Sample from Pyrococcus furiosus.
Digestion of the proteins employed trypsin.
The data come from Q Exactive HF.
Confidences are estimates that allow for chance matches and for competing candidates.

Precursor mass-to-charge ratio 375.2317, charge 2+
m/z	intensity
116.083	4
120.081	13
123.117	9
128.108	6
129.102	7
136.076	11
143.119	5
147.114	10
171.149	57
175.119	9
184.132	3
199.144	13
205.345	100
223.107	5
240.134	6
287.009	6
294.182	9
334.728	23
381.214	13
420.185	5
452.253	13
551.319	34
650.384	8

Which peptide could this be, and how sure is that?
- VVVASFK 0.99

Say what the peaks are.
147.114 y1; 294.182 y2; 381.214 y3; 452.253 y4; 551.319 y5; 650.384 y6; 199.144 b2; 129.102 y1-H2O; 171.149 a2; 120.081 immonium F